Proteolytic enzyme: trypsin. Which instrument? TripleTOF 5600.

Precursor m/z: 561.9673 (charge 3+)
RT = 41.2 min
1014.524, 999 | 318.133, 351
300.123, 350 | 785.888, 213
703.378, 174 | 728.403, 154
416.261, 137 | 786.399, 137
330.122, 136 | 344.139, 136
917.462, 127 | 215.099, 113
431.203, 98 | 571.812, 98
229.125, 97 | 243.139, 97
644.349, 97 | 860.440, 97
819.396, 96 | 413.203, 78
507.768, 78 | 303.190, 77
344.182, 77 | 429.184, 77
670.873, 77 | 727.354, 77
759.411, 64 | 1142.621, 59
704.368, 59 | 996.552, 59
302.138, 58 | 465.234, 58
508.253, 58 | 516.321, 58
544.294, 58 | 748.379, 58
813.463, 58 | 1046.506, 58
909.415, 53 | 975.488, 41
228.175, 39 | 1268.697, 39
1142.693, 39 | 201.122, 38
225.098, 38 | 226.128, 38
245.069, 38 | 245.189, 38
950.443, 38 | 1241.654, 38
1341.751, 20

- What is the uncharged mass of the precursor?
  Neutral mass: 1682.880 Da; formula: (m/z − 1.00728) × 3.

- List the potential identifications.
  IDDVVKPGTDEVIAGR (0.99)

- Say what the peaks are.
  y10	1014.524
y14²⁺	728.403
y4	416.261
b3	344.139
y9	917.462
y11²⁺	571.812
y8	860.440
y10²⁺	507.768
y13²⁺	670.873
y7	759.411
y11	1142.621
a2	201.122

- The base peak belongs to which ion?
  m/z 1014.524 is labelled y10, which refers to the last 10 residues (PGTDEVIAGR), charge 1+.

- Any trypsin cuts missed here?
  There are none.

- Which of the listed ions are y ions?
  y4, y7, y8, y9, y10, y11, y13 and y14.

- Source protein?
  Complement C3 (LOC110517348, A0A8C7PBV1), residues 1562 to 1577; number of other genes with the same peptide: 1.